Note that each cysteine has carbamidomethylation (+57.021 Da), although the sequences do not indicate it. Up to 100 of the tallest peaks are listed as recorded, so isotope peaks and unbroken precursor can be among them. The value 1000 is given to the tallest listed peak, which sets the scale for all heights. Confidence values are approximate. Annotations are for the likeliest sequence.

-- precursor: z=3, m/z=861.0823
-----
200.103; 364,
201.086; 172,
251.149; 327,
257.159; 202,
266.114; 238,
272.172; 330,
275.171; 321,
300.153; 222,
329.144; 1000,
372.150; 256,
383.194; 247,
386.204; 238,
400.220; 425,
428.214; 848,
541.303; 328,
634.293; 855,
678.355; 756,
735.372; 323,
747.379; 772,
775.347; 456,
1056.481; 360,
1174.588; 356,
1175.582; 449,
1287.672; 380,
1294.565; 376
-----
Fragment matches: 275.171 y2, 775.347 y7, 1056.481 y10, 1294.565 y12, 200.103 b3, 329.144 b4, 428.214 b5, 541.303 b6, 678.355 b7, 735.372 b8, 1174.588 b12, 1287.672 b13, 257.159 y2-H2O, 386.204 y3-H2O, 400.220 a5, 201.086 int. AE, 251.149 int. IH, 300.153 int. AEV, 372.150 int. GGQE, 1175.582 b12 13C
Putative peptide: AGAEVIHGPLNDIHTSGHGGQEEQK
Match confidence: 0.90
Explained intensity: 77% | Bond coverage: 11 of 24 | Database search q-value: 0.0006 | Protein's organism: Bacillus subtilis | Measured neutral mass: 2580.225 Da

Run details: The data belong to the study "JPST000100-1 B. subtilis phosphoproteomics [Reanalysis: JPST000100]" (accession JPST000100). In terms of species, the sample is from Bacillus subtilis. Digestion protease: trypsin. The measurements were made on TripleTOF 5600.